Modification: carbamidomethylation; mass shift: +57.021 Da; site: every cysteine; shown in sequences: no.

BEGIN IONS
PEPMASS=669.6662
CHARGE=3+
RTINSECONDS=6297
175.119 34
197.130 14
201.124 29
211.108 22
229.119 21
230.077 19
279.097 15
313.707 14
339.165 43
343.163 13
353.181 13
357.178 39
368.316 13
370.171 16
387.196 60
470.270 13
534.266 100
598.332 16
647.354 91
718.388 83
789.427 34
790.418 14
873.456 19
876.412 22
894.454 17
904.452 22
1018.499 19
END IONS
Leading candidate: EVQLQYDLNDAAIFPDR - 0.99
Formula: C89H135N23O30
Calculated monoisotopic mass: 2005.9745 Da
Precursor mass error: +1.1 ppm
Intensity explained: 84%
Bonds covered: 11 of 16
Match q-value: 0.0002
Protein's organism: Ramazzottius varieornatus
Precursor neutral mass: 2005.977 Da
Residues whose order the peaks leave open: E1-V2, L4-D7, P15-D16
Labelled peaks:
534.266 y4
647.354 y5
718.388 y6
387.196 y3
339.165 b3-H2O
357.178 b3
789.427 y7
175.119 y1
201.124 a2
904.452 y8
211.108 b2-H2O
876.412 b7
229.119 b2
230.077 internal ND
1018.499 y9
370.171 y3-NH3
279.097 internal YD
343.163 internal DLN

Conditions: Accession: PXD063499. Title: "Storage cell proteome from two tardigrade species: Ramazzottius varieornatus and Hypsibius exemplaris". The study's record names Ramazzottius varieornatus and Hypsibius exemplaris. Sample details: material: storage cells; treatment: starved 48 h. The digestion used trypsin. Instrument: Orbitrap Exploris 480 (fragmentation by HCD).